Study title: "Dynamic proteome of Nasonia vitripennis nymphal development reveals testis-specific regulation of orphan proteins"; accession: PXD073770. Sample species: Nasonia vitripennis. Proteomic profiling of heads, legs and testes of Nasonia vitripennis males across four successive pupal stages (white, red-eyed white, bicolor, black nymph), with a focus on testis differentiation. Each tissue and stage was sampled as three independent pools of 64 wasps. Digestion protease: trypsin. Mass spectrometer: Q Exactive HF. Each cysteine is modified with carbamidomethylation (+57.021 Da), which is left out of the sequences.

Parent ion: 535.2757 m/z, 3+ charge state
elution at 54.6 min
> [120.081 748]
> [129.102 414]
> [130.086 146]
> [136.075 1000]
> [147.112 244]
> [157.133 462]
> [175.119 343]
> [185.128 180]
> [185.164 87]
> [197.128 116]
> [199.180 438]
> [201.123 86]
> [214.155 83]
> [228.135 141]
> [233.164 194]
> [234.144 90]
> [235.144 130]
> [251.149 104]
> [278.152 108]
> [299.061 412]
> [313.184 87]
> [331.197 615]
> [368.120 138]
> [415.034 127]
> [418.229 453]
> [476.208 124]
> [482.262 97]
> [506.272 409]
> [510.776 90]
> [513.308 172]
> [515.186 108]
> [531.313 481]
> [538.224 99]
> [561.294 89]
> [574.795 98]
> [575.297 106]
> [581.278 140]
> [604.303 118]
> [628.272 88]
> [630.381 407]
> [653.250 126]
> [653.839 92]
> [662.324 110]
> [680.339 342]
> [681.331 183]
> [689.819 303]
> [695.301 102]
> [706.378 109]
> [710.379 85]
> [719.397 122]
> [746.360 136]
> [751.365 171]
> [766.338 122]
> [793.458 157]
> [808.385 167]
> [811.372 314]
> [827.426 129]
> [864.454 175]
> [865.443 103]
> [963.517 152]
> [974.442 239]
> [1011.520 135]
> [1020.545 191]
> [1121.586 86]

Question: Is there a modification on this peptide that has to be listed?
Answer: No, there is none to report.

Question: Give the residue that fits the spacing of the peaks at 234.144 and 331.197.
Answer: The difference is 97.053, which corresponds to proline (P), residue mass 97.053.

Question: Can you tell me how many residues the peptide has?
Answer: Length: 15 residues.

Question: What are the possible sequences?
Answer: VGHGTLDMYVLSPSK
Posterior probability: 99%
Competing matches: none in contention

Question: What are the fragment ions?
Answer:
136.08  imm Y
331.20  y3
531.31  y5
418.23  y4
129.10  a2
630.38  y6
680.34  b7
811.37  b8
147.11  y1
974.44  b9
513.31  y5-H2O
130.09  y1-NH3
662.32  b7-H2O
234.14  y2
313.18  y3-H2O

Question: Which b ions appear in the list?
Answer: b7, b8 and b9.